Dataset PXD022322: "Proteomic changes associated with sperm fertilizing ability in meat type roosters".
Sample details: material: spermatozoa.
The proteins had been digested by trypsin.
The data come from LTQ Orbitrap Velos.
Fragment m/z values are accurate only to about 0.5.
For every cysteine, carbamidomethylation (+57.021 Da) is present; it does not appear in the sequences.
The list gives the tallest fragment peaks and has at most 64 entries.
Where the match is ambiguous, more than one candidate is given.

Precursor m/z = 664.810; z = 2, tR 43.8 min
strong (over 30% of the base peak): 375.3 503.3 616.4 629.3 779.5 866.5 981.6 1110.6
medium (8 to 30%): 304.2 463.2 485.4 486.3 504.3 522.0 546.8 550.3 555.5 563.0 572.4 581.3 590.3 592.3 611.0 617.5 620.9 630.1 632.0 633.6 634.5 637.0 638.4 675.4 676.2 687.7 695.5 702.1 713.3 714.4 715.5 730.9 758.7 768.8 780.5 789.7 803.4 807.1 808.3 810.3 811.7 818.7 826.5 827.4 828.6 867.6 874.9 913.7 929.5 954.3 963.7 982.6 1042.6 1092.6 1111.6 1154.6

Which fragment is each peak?
y2 304.2, y3 375.3, y4 503.3, y5 616.4, y6 779.5, y7 866.5, y8 981.6, y9 1110.6, y10^2+ 629.3, b4 463.2, b5 550.3, b6 713.3, b7 826.5, b10 1154.6, y9-H2O 1092.6, b7-H2O 808.3, y4 isotope 504.3, y5 isotope 617.5, b6 isotope 714.4, y6 isotope 780.5, b7 isotope 827.4, y7 isotope 867.6, y8 isotope 982.6, y9 isotope 1111.6

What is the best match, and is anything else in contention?
#1 AFEDSYIQAER, 99%

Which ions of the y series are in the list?
y2, y3, y4, y5, y6, y7, y8, y9 and y10.

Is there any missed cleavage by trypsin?
No.

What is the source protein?
Heat shock 70 kDa protein 4L (HSPA4L, F1NC26), residues 74 to 84; it is shared, with other genes numbering 1.